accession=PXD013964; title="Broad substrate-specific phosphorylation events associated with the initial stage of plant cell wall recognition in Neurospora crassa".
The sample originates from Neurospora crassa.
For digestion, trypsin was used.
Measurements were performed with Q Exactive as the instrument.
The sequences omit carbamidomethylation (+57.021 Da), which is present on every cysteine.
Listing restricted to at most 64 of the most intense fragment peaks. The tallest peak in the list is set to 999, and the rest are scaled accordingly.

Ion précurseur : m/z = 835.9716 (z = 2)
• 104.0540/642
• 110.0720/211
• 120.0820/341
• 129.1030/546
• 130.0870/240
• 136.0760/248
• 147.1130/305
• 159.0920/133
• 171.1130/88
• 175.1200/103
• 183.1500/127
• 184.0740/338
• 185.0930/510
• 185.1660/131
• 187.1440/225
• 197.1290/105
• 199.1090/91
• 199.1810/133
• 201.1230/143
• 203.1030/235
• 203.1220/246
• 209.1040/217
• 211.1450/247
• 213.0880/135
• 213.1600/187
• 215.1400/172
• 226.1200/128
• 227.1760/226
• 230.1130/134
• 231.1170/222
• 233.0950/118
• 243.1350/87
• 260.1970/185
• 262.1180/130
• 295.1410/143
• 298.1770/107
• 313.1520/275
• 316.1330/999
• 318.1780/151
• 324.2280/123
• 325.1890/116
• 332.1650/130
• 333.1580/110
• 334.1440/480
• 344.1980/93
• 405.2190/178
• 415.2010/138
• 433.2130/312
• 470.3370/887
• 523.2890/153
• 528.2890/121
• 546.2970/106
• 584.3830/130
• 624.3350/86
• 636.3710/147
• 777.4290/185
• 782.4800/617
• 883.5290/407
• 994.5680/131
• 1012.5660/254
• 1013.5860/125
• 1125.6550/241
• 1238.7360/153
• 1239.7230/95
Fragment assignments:
104.05	immonium M
129.10	y1-H2O
130.09	y1-NH3
147.11	y1
171.11	internal TP-CO
183.15	internal PL-CO
185.09	b2-H2O
185.17	internal VL-CO
199.11	internal TP
199.18	internal LL-CO
203.10	b2
203.12	internal MV-CO
211.15	internal PL
213.16	internal VL
215.14	internal LE-CO
227.18	internal LL
231.12	internal MV
233.10	internal TM
243.14	internal LE
260.20	y2
295.14	internal PTN-H2O
313.15	internal PTN
316.13	b3-H2O
324.23	internal PLI
325.19	internal NPL
332.17	internal TMV
334.14	b3
405.22	a4
415.20	b4-H2O
433.21	b4
470.34	y4
523.29	internal PTNPL
528.29	b5-H2O
546.30	b5
584.38	y5
636.37	internal PTNPLI
782.48	y7
883.53	y8
994.57	y9-H2O
1012.57	y9
1125.66	y10
1238.74	y11
Rank 1: TTMVLLETPTNPLIK
Chance of being right: 0.99
Alternative assignments: none found
Modified residues: none
Molecular formula: C75H131N17O23S
Calculated mass: 1669.9324 Da
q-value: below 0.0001
Protein's organism: Neurospora crassa
Observed mass: 1669.929 Da
Order taken from the database: P9-T10, P12-L13